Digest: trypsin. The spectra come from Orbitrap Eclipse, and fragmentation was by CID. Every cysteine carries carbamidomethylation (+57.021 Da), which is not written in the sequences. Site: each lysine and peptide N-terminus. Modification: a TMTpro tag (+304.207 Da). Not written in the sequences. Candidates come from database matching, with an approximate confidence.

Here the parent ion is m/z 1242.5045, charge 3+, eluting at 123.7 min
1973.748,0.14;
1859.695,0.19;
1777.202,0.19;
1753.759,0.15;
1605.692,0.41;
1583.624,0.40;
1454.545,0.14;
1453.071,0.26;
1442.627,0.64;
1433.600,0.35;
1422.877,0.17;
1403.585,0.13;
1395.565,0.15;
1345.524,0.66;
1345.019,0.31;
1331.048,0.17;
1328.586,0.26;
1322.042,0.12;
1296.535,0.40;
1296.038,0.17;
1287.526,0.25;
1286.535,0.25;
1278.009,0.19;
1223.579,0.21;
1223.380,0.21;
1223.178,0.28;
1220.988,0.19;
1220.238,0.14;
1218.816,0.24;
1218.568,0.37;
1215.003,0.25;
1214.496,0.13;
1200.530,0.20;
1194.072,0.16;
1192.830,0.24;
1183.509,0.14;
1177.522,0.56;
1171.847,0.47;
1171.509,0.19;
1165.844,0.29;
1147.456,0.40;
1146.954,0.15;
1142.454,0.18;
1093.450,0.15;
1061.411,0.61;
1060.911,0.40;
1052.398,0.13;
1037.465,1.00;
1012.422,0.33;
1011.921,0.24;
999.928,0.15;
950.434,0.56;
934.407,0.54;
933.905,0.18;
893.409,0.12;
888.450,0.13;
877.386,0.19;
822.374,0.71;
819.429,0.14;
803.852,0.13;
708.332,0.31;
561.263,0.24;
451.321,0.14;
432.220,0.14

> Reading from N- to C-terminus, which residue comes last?
Arginine, i.e. R.

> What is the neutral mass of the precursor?
Take the m/z, subtract 1.00728, multiply what remains by 3, and you get 3724.492 Da.

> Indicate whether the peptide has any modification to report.
Yes, it is modified: phosphorylation on S6 and phosphorylation on S11.

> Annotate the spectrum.
y(3) (432.22), y(4) (561.26), y(5) (708.33), y(6) (822.37), y(7) (893.41), y(8) (950.43), y(9) (1037.47), y(10) (1200.53), y(11) (1328.59), y(12) (1442.63), y(13) (1605.69), y(15)(2+) (933.91), y(18)(2+) (1146.95), b(5) (819.43), b(9) (1286.54), b(10) (1433.60), b(13) (1859.70), b(14) (1973.75), y(10)-NH3 (1183.51), y(19)-H3PO4(2+) (1171.51), b(6)-H3PO4 (888.45), y(18)(2+) 13C (1147.46)

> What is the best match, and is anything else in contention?
1. SQNNAS[Phospho]GENFS[Phospho]QMNFYNQYSGANFEQER (95%)

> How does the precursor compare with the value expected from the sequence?
m/z calculated: 1242.5035. Resulting error: +0.8 ppm.